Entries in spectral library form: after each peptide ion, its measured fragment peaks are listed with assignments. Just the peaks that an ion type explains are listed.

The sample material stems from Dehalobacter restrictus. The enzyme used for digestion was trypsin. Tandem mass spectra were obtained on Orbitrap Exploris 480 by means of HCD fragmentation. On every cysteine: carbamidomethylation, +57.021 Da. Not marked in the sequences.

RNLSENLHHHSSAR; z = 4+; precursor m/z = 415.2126
[110.071,100] "imm. H"
[112.087,7] "imm. R-NH3"
[158.093,6] "y1-NH3"
[175.119,35] "y1"
[243.157,6] "a2"
[246.157,6] "y2"
[251.150,7] "LH internal"
[271.152,44] "b2"
[275.126,16] "HH internal"
[279.144,16] "y5^2"
[333.189,13] "y3"
[338.668,7] "y6-H2O^2"
[347.673,22] "y6^2"
[356.241,22] "a3"
[384.235,35] "b3"
[407.199,7] "y7-H2O^2"
[410.959,6] "precursor-NH3^4"
[420.220,38] "y4"
[453.256,14] "b4-H2O"
[471.268,25] "b4"
[472.744,8] "y8^2"
[529.767,9] "y9^2"
[551.281,6] "b9^2"
[557.279,45] "y5"
[572.314,6] "a5"
[585.282,8] "y10-H2O^2"
[585.779,10] "y10-NH3^2"
[594.287,6] "y10^2"
[594.789,7] "y10^2 iso1"
[600.312,22] "b5"
[637.804,7] "y11^2"
[676.326,5] "y6-H2O"
[694.337,44] "y6"
[697.327,7] "b6-NH3"
[714.353,18] "b6"
[799.444,6] "a7"
[827.439,6] "b7"
[831.399,6] "y7"
[964.497,8] "b8"
Estimated probability: 99%

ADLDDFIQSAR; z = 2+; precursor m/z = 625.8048
[120.081,20] "imm. F"
[158.092,5] "y1-NH3"
[159.076,17] "a2"
[175.119,18] "y1"
[187.071,28] "b2"
[201.123,23] "DL-CO internal"
[229.118,18] "DL internal"
[231.061,3] "DD internal"
[235.108,4] "DF-CO internal"
[246.156,7] "y2"
[263.103,5] "DF internal"
[300.155,6] "b3"
[316.162,3] "y3-NH3"
[333.188,28] "y3"
[344.145,19] "DLD internal"
[378.129,8] "DDF internal"
[397.172,3] "b4-H2O"
[415.182,6] "b4"
[443.236,5] "y4-H2O"
[444.219,8] "y4-NH3"
[459.171,3] "DLDD internal"
[461.246,58] "y4"
[491.214,5] "LDDF internal"
[512.198,4] "b5-H2O"
[530.210,4] "b5"
[574.330,57] "y5"
[677.277,3] "b6"
[704.371,2] "y6-NH3"
[721.398,60] "y6"
[836.425,70] "y7"
[933.437,5] "y8-H2O"
[934.431,5] "y8-NH3"
[951.452,100] "y8"
[1046.528,3] "y9-H2O"
[1064.535,23] "y9"
[1179.564,4] "y10"
Estimated probability: 99%

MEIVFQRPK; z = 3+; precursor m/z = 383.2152
[120.081,34] "imm. F"
[129.102,4] "y1-H2O"
[130.086,2] "y1-NH3"
[147.113,4] "y1"
[185.165,28] "IV-CO internal"
[213.160,7] "IV internal"
[215.139,57] "EI-CO internal"
[219.150,8] "VF-CO internal"
[225.123,5] "EI-H2O internal"
[226.155,3] "y2-H2O"
[233.096,26] "a2"
[243.134,23] "EI internal"
[244.166,9] "y2"
[247.144,2] "VF internal"
[261.091,20] "b2"
[276.135,3] "FQ internal"
[285.168,3] "QR internal"
[324.192,4] "EIV-H2O internal"
[338.201,17] "y5^2"
[342.203,4] "EIV internal"
[374.175,4] "b3"
[387.735,13] "y6^2"
[400.266,16] "y3"
[432.235,11] "FQR internal"
[444.277,3] "y7^2"
[499.792,8] "y8-H2O^2"
[508.798,2] "y8^2"
[510.316,4] "y4-H2O"
[511.298,8] "y4-NH3"
[528.325,40] "y4"
[531.302,6] "VFQR internal"
[658.366,13] "y5-NH3"
[675.393,100] "y5"
[757.435,6] "y6-NH3"
[774.461,61] "y6"
Estimated probability: 99%

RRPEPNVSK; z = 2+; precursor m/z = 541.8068
[129.102,15] "y1-H2O"
[130.086,7] "y1-NH3"
[147.113,13] "y1"
[212.103,6] "PN internal"
[216.135,6] "y2-H2O"
[234.145,30] "y2"
[254.162,4] "RP internal"
[270.157,7] "b4^2"
[296.183,8] "b2-NH3"
[311.171,7] "PNV internal"
[313.210,12] "b2"
[333.214,7] "y3"
[367.191,12] "b6-NH3^2"
[375.704,32] "b6^2"
[398.204,3] "PNVS internal"
[410.262,3] "b3"
[416.725,4] "b7-NH3^2"
[425.238,25] "b7^2"
[459.749,6] "b8-H2O^2"
[463.757,3] "y8^2"
[468.754,29] "b8^2"
[522.278,22] "b4-NH3"
[526.296,3] "y5-H2O"
[532.802,38] "precursor-H2O^2"
[533.294,100] "precursor-NH3^2"
[537.266,3] "PEPNV internal"
[539.305,27] "b4"
[544.309,39] "y5"
[733.374,25] "b6-NH3"
[750.398,6] "b6"
[770.403,14] "y7"
[821.472,6] "a7"
[832.443,11] "b7-NH3"
[849.468,5] "b7"
[919.475,6] "b8-NH3"
[926.503,3] "y8"
Estimated probability: 99%

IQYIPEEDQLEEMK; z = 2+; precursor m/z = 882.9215
[129.102,3] "y1-H2O"
[136.076,6] "imm. Y"
[147.113,3] "y1"
[199.108,1] "PE-CO internal"
[214.155,3] "a2"
[225.124,11] "b2-NH3"
[227.103,4] "PE internal"
[242.150,100] "b2"
[244.093,2] "DQ internal"
[249.160,7] "YI-CO internal"
[264.135,2] "QY-CO internal"
[277.155,2] "YI internal"
[278.154,3] "y2"
[292.129,5] "QY internal"
[356.145,5] "PEE internal"
[357.177,1] "DQL internal"
[387.202,2] "b3-H2O"
[388.185,3] "b3-NH3"
[405.213,66] "b3"
[471.171,6] "PEED internal"
[490.302,4] "a4"
[518.297,2] "b4"
[536.238,5] "y4"
[599.231,6] "PEEDQ internal"
[624.276,7] "y10^2"
[649.323,6] "y5"
[712.314,7] "PEEDQL internal"
[759.369,2] "y6-H2O"
[760.355,3] "y6-NH3"
[777.381,7] "y6"
[892.406,4] "y7"
[1021.449,5] "y8"
[1150.492,3] "y9"
[1229.534,3] "y10-H2O"
[1247.545,76] "y10"
[1360.626,6] "y11"
[1523.691,8] "y12"
Estimated probability: 99%